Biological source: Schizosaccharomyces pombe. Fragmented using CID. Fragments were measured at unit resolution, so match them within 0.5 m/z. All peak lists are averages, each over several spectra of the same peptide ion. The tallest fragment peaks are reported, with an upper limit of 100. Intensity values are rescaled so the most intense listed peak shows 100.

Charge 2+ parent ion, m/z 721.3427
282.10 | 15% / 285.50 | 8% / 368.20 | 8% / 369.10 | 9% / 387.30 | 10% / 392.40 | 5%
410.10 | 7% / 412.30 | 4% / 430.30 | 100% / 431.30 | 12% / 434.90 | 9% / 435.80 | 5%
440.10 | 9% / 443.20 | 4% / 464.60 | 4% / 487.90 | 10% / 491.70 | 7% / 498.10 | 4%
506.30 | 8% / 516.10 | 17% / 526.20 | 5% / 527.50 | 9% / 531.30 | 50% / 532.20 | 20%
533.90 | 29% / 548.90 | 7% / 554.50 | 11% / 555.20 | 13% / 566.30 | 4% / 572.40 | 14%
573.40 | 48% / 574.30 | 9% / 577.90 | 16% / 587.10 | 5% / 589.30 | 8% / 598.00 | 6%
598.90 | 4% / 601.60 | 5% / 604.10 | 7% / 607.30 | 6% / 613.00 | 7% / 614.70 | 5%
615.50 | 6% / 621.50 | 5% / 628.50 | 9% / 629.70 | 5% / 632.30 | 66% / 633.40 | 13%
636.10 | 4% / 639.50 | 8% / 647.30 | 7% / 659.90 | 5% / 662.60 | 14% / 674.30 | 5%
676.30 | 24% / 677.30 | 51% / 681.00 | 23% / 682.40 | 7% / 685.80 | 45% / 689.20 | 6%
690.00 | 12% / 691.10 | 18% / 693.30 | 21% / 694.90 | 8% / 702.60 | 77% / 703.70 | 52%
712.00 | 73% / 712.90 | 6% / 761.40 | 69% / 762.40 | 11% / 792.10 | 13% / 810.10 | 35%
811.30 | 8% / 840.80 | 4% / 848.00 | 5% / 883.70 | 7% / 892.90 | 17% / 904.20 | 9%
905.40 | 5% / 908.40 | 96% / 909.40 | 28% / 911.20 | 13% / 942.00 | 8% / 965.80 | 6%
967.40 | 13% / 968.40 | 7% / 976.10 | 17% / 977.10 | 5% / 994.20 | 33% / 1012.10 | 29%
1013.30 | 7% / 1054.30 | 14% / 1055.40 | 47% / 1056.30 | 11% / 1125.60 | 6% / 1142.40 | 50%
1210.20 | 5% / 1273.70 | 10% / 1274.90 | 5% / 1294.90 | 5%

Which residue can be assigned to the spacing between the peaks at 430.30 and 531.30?
A gap of 101.00 fits threonine (T), residue mass 101.05.

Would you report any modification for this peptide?
The answer is no.

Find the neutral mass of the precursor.
By the relation M = (m/z − 1.00728) × 2, M is 1440.671 Da.

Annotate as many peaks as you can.
282.10: b3-18
369.10: b4-18
387.30: b4
430.30: y4
431.30: y4 13C
516.10: b5-18
531.30: y5
532.20: y5 13C
533.90: b5
632.30: y6
633.40: y6 13C
685.80: y12(2+)
712.00: precursor-18(2+)
761.40: y7
762.40: y7 13C
792.10: b7-18
810.10: b7
908.40: y8
909.40: y8 13C
911.20: b8
1055.40: y9
1056.30: y9 13C
1142.40: y10
1273.70: y11

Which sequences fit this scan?
#1 APMSFFETTPTGR (prob. 99%)

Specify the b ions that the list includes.
b4, b5, b7 and b8.